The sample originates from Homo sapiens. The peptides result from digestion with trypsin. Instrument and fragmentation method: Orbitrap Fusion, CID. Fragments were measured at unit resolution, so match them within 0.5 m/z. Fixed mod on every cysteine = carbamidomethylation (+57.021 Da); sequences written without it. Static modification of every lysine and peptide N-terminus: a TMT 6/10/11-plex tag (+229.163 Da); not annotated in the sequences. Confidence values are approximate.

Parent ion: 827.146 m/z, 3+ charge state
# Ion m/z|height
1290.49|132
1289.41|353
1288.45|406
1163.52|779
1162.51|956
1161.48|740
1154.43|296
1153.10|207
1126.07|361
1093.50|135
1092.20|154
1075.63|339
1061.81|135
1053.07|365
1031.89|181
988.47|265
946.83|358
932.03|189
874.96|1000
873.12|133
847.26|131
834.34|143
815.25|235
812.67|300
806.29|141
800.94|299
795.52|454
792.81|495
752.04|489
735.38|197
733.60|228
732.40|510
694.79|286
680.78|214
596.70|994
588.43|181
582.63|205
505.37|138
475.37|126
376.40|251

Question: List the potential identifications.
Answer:
- TSGIFVKPVNMDNLEK (confidence 99%)

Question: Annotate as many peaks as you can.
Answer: 376.40 [y1], 475.37 [b3], 505.37 [y2], 582.63 [y11+++], 588.43 [b4], 596.70 [y8++ or b7++], 694.79 [b9++], 732.40 [y4], 733.60 [y4 isotope], 735.38 [b5], 806.29 [a6], 834.34 [b6], 847.26 [y5], 873.12 [y11++], 874.96 [b12++], 946.83 [y12++], 988.47 [b14++], 1031.89 [y14++], 1053.07 [b15++], 1092.20 [y7], 1288.45 [y9], 1289.41 [y9 isotope]

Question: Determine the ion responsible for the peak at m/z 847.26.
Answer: m/z 847.26 represents y5, namely the last 5 residues (DNLEK), charge 1+.